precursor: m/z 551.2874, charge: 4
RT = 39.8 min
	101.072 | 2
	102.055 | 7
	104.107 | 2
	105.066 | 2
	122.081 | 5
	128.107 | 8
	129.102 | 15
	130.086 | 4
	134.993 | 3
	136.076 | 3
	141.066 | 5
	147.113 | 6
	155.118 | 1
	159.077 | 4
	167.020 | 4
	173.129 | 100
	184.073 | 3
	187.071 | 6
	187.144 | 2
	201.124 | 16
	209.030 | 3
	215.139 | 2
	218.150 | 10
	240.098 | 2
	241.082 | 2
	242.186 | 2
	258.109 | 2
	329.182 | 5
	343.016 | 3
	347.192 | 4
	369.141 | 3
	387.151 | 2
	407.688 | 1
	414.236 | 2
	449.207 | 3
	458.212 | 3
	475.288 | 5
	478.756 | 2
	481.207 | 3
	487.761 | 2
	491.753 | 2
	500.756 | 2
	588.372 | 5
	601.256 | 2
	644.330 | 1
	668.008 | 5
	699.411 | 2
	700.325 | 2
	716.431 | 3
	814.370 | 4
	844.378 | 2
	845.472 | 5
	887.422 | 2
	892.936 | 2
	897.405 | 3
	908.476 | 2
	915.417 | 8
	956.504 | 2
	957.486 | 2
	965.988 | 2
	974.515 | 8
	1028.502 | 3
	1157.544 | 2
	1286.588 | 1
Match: SIADDERINTLEEQLKEAK (tentative, 45%); else SIADEERVNTLEEQLKEAK (tentative, 45%)
More than one peptide fits the precursor and some of the fragments.
Annotated peaks (first sequence): 101.07 immonium Q | 102.06 immonium E | 129.10 y1-H2O | 130.09 y1-NH3 | 147.11 y1 | 159.08 int(AD-CO) | 173.13 a2 | 187.07 int(AD) | 187.14 int(TL-CO) | 201.12 b2 | 215.14 int(TL) | 218.15 y2 | 240.10 int(EQ-H2O) | 242.19 int(LK) | 258.11 int(EQ) | 329.18 y3-H2O | 347.19 y3 | 369.14 int(EEQ-H2O) | 387.15 int(EEQ) | 414.24 y7-H2O++ | 475.29 y4 | 478.76 y8-H2O++ | 487.76 y8++ | 588.37 y5 | 644.33 y16+++ | 668.01 y17+++ | 716.43 y6 | 845.47 y7 | 908.48 y15++ | 956.50 y8-H2O | 957.49 y8-NH3 | 965.99 y16++ | 974.52 y8

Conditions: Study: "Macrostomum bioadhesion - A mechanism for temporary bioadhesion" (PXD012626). Sample organism: Macrostomum lignano. Sample conditions: strain: DV1. The proteins underwent trypsin digestion. The instrument in this experiment was Q Exactive; ions were fragmented by HCD.